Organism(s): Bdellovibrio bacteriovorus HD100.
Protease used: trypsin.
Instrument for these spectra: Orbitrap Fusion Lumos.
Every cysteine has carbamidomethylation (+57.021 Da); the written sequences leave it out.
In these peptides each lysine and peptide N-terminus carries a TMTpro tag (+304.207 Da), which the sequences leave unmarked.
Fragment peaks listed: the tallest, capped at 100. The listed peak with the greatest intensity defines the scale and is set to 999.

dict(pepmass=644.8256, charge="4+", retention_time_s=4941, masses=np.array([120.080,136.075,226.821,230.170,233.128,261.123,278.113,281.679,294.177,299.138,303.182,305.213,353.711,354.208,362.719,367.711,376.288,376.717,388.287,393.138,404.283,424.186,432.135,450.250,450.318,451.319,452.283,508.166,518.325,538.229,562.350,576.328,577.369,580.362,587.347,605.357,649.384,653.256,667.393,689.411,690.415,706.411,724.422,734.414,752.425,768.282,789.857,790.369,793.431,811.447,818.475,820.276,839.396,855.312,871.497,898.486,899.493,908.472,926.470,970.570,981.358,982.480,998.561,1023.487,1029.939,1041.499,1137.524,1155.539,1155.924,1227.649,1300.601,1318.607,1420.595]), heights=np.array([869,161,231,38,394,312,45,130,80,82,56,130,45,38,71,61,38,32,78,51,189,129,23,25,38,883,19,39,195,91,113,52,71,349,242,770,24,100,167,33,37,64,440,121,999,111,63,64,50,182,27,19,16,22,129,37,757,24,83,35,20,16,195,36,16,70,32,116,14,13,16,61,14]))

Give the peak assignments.
752.425 → b4
451.319 → y1
120.080 → imm(F)
605.357 → b3
899.493 → b5
724.422 → y4
233.128 → int(PY-CO)
580.362 → y2
261.123 → int(PY)
587.347 → b3-H2O
518.325 → b2
998.561 → b6
404.283 → b1
811.447 → y5
667.393 → y3
136.075 → imm(Y)
281.679 → y2-H2O++
305.213 → whole tag
424.186 → int(PYY)
871.497 → a5
734.414 → b4-H2O
1155.539 → y8
562.350 → y2-H2O
768.282 → int(PYYNDD)
653.256 → int(PYYND)
538.229 → int(PYYN)
926.470 → y6
1041.499 → y7
789.857 → y11++
1318.607 → y9
393.138 → int(YND)
793.431 → y5-H2O
278.113 → int(YN)
508.166 → int(YNDD)
376.288 → a1
1023.487 → y7-H2O
970.570 → a6
1137.524 → y8-H2O
649.384 → y3-H2O
432.135 → int(NDDS)
839.396 → y12++
1300.601 → y9-H2O

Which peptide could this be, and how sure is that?
VNSFFVPYYNDDSGSEK
Probability: 99%
Other candidates: none in contention